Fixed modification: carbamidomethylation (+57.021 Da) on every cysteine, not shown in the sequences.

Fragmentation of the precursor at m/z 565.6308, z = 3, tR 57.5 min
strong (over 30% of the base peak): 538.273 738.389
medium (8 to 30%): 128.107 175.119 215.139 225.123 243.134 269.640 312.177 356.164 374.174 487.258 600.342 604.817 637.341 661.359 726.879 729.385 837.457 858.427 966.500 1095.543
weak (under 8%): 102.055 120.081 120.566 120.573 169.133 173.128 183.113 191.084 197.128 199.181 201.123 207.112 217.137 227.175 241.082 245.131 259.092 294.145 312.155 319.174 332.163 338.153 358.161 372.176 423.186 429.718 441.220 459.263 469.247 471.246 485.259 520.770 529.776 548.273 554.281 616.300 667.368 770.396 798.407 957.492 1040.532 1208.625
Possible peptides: {"(ac)-LSMIIEEVTVPEHR": "highly likely"}
Modifications: acetylation on the N-terminus
Molecular formula: C74H123N19O24S
Precursor mass error: -0.2 ppm
Explained intensity: 92%
Bond coverage: 13 of 13
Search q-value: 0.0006
From protein: Condensin complex subunit capg-1 (capg-1, G5EFJ4)
Protein positions: 140-153
Taxon: Caenorhabditis elegans
Precursor neutral mass: 1693.871 Da
Assigned peaks: 175.119: y1; 312.177: y2; 441.220: y3; 538.273: y4; 269.640: y4++; 637.341: y5; 319.174: y5++; 738.389: y6; 837.457: y7; 966.500: y8; 1095.543: y9; 548.273: y9++; 1208.625: y10; 604.817: y10++; 661.359: y11++; 726.879: y12++; 770.396: y13++; 243.134: b2; 374.174: b3; 487.258: b4; 600.342: b5; 729.385: b6; 858.427: b7; 957.492: b8; 225.123: b2-H2O; 356.164: b3-H2O; 469.247: b4-H2O; 1040.532: b9-H2O; 128.107: a1; 215.139: a2; 459.263: a4; 169.133: VP-CO internal; 173.128: VT-CO internal; 183.113: VT-H2O internal; 197.128: VP internal; 199.181: II-CO internal; 201.123: VT internal; 217.137: MI-CO internal; 227.175: II internal; 241.082: EE-H2O internal; 245.131: MI internal; 259.092: EE internal; 332.163: SMI internal; 358.161: EEV internal; 372.176: IEE internal; 471.246: IEEV internal; 485.259: IIEE internal; 102.055: immonium E

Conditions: Species of origin: Caenorhabditis elegans. Recombinant proteins cross-linked with 0.5 mM BS3, cross-linked bands excised from SDS-PAGE, in-gel trypsin digest; Vanquish Neo with 50 cm µPAC Neo column, 60 min gradient; Orbitrap Ascend DDA, stepped HCD. Sample conditions: treatment: BS3 cross-linking; dose: 0.5 mM BS3; extract: in-gel trypsin digest of cross-linked bands. Digested with trypsin. The mass spectrometer used for acquisition was Orbitrap Ascend.